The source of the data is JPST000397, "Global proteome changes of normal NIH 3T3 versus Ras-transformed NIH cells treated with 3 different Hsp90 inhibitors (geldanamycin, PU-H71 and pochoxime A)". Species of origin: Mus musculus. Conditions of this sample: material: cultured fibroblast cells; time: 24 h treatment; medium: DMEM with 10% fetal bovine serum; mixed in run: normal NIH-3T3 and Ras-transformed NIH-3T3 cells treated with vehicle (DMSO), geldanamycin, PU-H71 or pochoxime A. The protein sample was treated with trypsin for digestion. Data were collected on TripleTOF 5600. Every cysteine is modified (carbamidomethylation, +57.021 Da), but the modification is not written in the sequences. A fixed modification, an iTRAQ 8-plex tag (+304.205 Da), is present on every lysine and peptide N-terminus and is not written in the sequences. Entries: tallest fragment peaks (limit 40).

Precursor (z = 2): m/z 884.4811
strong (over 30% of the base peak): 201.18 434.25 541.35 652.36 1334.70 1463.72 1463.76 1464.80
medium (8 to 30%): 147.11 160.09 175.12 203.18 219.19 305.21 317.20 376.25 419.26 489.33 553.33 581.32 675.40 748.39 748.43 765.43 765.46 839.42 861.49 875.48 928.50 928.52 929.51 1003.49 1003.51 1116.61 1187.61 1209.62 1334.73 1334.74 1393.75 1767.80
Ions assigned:
- 175.12: y1
- 317.20: y3
- 1003.51: y9
- 1116.61: y10
- 1334.70: y12
- 434.25: b1
- 581.32: b2
- 652.36: b3
- 765.46: b4
- 553.33: a2
- 875.48: prec-H2O 2+
- 305.21: intact tag
Candidate sequences:
1. EFAIQSQITEAAR [0.99]
Modifications: only the fixed ones | Chemical formula: C70[13C]7H126N21[15N]O25 | Calculated mass: 1766.9470 Da | Error: +0.4 ppm | Share of listed intensity explained: 31% | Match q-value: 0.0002 | Source protein: FERM domain-containing protein 4A (Frmd4a, Q8BIE6) | Neutral mass: 1766.948 Da | Order taken from the database: Q5-E10